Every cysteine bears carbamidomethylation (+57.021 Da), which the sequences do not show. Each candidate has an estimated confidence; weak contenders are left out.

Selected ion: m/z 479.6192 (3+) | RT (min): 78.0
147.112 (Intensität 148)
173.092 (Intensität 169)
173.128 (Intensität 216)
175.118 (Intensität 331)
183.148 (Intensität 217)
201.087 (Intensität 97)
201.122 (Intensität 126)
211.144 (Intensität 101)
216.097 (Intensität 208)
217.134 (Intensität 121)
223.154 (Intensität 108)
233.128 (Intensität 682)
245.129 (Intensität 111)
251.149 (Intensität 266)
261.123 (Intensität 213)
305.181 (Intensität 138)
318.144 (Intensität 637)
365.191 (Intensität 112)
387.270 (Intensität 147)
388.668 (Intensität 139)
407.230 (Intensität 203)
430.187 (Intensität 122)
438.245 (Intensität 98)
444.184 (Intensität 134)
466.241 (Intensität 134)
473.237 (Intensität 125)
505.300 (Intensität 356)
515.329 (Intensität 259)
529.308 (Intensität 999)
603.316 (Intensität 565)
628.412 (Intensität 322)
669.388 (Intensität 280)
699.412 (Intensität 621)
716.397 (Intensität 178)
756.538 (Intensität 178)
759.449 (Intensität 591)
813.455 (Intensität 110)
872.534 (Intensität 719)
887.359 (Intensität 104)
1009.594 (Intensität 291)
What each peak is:
173.128 a(2)
175.118 y(1)
201.122 b(2)
365.191 internal NLH
387.270 y(3)
466.241 internal TNLH
505.300 y(8)++
515.329 y(4)
628.412 y(5)
669.388 y(11)++
759.449 y(6)
872.534 y(7)
1009.594 y(8)
Proposed peptides: {"VTNLHLMLQLVR": "99%"}
Modifications: none | Precursor mass error: +1.7 ppm | Bond coverage: 9 of 11 | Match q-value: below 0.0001 | Source protein: General vesicular transport factor p115 (USO1, O60763) | Organism: Homo sapiens

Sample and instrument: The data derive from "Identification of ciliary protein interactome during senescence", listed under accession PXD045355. Organism(s): Homo sapiens. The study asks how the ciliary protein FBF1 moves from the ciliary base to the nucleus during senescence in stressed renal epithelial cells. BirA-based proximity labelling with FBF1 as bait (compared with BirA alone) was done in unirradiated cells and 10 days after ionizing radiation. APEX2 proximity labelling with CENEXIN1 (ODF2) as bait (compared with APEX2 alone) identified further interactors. The sample: strain: RPTEC/TERT1; material: renal proximal tubular epithelial cells; genotype: APEX2 only; extract: streptavidin enrichment of biotinylated proteins. The digesting enzyme was trypsin. Spectra from Q Exactive.